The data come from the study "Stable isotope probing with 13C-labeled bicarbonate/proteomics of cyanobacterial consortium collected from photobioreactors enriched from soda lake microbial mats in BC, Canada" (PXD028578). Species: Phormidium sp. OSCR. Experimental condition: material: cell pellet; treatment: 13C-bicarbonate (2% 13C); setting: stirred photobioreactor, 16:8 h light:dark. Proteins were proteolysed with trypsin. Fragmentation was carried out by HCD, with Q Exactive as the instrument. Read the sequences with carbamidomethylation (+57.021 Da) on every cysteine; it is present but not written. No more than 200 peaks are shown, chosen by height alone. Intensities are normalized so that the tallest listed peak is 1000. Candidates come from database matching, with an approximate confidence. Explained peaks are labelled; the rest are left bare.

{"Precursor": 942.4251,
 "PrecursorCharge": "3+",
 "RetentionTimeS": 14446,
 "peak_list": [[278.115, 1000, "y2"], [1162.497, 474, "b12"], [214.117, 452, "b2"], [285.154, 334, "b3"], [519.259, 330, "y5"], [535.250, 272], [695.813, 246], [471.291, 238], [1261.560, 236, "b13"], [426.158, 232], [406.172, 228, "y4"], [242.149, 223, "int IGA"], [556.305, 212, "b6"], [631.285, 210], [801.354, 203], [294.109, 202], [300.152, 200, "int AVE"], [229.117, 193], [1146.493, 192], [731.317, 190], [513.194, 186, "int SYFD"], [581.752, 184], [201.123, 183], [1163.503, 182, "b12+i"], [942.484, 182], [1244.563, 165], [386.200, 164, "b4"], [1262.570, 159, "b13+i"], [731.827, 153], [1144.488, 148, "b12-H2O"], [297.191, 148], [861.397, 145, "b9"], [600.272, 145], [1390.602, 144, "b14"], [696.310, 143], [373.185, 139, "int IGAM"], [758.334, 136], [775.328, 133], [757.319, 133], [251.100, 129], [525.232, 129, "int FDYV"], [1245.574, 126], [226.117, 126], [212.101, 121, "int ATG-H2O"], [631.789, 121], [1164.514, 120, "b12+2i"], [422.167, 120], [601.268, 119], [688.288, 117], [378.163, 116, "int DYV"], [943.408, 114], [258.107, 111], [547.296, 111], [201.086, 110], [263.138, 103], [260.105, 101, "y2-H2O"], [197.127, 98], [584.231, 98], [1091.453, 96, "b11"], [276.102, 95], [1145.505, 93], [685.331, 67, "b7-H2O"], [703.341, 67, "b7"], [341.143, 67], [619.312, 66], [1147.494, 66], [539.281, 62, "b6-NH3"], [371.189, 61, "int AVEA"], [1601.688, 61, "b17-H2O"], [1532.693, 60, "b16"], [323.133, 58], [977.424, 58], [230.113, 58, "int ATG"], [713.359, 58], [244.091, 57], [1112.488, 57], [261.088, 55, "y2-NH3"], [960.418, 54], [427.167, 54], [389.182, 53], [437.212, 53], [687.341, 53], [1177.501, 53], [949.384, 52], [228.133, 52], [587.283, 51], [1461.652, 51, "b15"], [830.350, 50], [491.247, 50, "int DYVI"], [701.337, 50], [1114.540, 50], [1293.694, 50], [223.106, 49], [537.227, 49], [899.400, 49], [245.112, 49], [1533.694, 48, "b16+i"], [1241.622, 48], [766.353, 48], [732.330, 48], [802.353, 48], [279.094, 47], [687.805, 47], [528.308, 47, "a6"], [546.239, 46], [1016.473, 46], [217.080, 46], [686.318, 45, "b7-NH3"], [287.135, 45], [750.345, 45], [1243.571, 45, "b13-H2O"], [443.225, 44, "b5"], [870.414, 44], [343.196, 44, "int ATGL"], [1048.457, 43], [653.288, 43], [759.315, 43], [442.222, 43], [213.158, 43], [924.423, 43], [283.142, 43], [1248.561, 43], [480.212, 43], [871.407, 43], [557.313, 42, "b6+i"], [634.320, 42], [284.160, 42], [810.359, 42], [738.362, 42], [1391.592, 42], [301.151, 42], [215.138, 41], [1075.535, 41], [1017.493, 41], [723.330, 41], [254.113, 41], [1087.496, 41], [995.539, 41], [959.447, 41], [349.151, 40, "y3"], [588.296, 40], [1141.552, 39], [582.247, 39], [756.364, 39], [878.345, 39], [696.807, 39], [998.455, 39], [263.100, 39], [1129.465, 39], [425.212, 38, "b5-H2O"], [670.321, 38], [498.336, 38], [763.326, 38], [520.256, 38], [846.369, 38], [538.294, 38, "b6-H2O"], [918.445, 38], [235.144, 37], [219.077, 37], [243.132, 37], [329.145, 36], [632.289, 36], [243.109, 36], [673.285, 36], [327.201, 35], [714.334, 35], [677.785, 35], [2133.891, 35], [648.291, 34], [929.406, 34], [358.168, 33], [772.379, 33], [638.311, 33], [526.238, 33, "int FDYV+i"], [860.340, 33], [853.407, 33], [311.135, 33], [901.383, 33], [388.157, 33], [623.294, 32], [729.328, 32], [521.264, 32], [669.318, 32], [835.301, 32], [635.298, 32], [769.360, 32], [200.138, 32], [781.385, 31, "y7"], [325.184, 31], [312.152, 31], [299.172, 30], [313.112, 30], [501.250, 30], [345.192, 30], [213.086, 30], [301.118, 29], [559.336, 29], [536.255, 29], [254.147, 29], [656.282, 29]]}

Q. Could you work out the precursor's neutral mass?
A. 2824.253 Da, obtained as 3 × (m/z − 1.00728).

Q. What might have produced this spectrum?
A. NVATGLM(ox)SADDAVEAASYFDYVIGAMQ (firm, 99%)

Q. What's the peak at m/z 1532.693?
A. The m/z 1532.693 peak is b16, meaning the first 16 residues (NVATGLMSADDAVEAA), charge 1+.

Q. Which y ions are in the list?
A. y2, y3, y4, y5 and y7.

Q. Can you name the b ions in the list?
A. b2, b3, b4, b5, b6, b7, b9, b11, b12, b13, b14, b15 and b16.